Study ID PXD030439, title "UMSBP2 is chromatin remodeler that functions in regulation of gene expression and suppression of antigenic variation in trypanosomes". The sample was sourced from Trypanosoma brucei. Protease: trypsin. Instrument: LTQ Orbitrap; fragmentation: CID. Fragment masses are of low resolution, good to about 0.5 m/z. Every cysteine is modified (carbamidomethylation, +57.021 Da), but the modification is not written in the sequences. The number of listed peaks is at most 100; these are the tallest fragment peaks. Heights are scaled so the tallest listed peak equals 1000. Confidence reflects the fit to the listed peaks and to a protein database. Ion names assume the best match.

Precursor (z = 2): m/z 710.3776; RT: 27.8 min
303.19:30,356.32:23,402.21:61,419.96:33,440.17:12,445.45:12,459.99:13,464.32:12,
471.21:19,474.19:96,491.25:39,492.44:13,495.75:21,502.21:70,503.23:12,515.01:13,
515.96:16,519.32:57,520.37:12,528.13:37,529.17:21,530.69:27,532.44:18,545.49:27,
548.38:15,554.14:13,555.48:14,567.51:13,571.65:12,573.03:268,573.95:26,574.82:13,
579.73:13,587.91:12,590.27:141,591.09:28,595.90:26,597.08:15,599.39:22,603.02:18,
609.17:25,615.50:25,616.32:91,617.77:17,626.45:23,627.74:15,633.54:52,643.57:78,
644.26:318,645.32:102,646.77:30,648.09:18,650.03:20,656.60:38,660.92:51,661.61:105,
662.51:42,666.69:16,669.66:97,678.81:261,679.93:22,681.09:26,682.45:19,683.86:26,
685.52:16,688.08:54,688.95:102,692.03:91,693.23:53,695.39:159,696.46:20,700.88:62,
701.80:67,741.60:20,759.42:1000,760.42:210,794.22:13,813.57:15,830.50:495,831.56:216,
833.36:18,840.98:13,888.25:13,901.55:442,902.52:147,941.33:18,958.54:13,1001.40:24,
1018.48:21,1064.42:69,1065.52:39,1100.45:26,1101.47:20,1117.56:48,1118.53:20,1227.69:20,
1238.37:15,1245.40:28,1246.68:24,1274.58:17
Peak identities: [(303.19, "y2 +QR"), (402.21, "y3 +V"), (759.42, "y6 +PM[Oxidation]L"), (830.50, "y7 +A"), (901.55, "y8 +A"), (356.32, "b4"), (519.32, "b5 +Y"), (590.27, "b6 +A"), (1018.48, "b10"), (1117.56, "b11 +V"), (502.21, "b5-NH3"), (1001.40, "b10-NH3"), (1227.69, "b12-H2O"), (491.25, "a5"), (644.26, "y5-H2O or b7-NH3"), (503.23, "b5-NH3 M+1"), (520.37, "b5 M+1"), (591.09, "b6 M+1"), (760.42, "y6 M+1"), (831.56, "y7 M+1"), (902.52, "y8 M+1"), (1118.53, "b11 M+1")]
Peptide candidates:
1) LGANYAAPM[Oxidation]LVQR: 0.99
Monoisotopic mass: 1418.7340 Da; Intensity explained: 53%; Backbone bonds with an ion: 6 of 12; Protein match: Branched-chain amino acid aminotransferase, putative (30M24.285, Q586R0); Protein positions: 200-212; Protein's organism: Trypanosoma brucei; Order not shown by the fragments: L1-N4, P8-L10, Q12-R13